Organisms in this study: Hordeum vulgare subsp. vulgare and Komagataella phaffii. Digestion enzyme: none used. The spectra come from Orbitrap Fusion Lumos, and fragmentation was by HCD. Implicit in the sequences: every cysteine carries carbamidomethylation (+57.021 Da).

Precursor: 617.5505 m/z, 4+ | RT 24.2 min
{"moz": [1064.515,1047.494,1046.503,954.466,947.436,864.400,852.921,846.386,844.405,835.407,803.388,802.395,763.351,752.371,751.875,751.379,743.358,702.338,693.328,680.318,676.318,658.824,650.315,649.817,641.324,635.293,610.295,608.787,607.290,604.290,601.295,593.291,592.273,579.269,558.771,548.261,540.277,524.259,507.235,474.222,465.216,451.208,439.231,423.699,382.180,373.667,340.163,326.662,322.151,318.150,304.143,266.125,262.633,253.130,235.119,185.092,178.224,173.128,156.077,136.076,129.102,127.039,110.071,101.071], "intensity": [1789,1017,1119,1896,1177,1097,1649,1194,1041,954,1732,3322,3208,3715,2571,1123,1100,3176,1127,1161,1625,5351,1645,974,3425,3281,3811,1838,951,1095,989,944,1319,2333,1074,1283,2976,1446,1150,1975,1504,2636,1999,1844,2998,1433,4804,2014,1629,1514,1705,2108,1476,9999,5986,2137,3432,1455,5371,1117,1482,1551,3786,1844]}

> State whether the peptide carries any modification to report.
The answer is no.

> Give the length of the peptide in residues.
23 residues long.

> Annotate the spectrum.
156.077 -> y1 +H | 253.130 -> y2 +P | 340.163 -> y3 +S | 439.231 -> y4 +V | 540.277 -> y5 +T | 641.324 -> y6 +T | 954.466 -> y9 +GQQ | 610.295 -> y11++ +HQ | 658.824 -> y12++ +P | 702.338 -> y13++ +S | 751.875 -> y14++ +V | 802.395 -> y15++ +T | 852.921 -> y16++ +T | 185.092 -> b2 +SP | 322.151 -> b3 +H | 507.235 -> b5 +QG | 635.293 -> b6 +Q | 318.150 -> b6++ | 763.351 -> b7 +Q | 382.180 -> b7++ | 864.400 -> b8 +T | 1064.515 -> b10 +TV | 693.328 -> b13++ +SPH | 524.259 -> b15+++ +QG | 235.119 -> y2-H2O | 751.379 -> y7-H2O | 601.295 -> y11-H2O++ | 649.817 -> y12-H2O++ | 650.315 -> y12-NH3++ | 743.358 -> y14-NH3++ | 844.405 -> y16-NH3++ | 304.143 -> b3-H2O | 373.667 -> b7-NH3++ | 846.386 -> b8-H2O | 423.699 -> b8-H2O++ | 947.436 -> b9-H2O | 474.222 -> b9-H2O++ | 1046.503 -> b10-H2O | 1047.494 -> b10-NH3 | 266.125 -> internal HQ | 451.208 -> internal HQGQ | 548.261 -> internal PHQGQ | 676.318 -> internal PHQGQQ | 101.071 -> imm Q | 110.071 -> imm H | 752.371 -> y14++ iso1

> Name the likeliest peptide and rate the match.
{"SPHQGQQTTVSPHQGQQTTVSPH": "99%"}

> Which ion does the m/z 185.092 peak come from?
m/z 185.092 is identified as b2, representing the first 2 residues (SP), charge 1+.

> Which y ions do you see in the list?
y1, y2, y3, y4, y5, y6, y9, y11, y12, y13, y14, y15 and y16.

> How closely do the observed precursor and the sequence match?
Compared with the calculated m/z (617.5482), the error amounts to +3.8 ppm.

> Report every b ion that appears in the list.
b2, b3, b5, b6, b7, b8, b10, b13 and b15.